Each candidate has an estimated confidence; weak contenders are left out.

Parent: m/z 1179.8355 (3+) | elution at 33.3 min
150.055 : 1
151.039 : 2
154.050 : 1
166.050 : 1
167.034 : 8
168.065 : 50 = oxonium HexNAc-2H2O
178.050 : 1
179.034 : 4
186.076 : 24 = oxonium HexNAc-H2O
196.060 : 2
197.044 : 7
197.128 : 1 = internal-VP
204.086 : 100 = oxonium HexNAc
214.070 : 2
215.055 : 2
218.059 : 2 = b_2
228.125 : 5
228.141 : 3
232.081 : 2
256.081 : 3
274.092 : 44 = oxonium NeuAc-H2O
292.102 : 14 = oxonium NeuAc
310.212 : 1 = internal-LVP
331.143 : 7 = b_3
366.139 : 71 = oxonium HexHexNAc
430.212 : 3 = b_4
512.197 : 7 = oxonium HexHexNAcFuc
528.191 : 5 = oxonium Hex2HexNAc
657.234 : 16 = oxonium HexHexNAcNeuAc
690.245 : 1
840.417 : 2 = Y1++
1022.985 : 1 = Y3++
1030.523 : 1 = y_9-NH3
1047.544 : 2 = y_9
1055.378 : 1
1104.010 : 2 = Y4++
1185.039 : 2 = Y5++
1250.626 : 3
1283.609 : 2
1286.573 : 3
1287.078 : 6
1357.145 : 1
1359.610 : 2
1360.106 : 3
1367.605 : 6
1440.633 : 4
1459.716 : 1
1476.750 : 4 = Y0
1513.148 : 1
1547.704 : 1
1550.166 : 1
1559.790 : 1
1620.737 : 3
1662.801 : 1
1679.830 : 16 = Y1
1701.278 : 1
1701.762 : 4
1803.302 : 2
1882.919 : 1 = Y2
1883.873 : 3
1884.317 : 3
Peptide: C[+57.0215]GLVPVLAENYN[+2059.7349]K as its M+1 isotope - good, 90%
Modifications: carbamidomethylation on C1 and an N-glycan of composition HexNAc4Hex5Fuc1NeuAc1 on N12
Molecular formula: C144H234N22O77S
Calculated monoisotopic mass: 3535.4792 Da
Bond coverage: 3 of 12
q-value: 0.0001
Residues the ladder does not order: C1-G2, P5-K13

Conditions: Recorded for this sample: material: serum. Enzymatic digestion was performed using trypsin. Fragmented by HCD.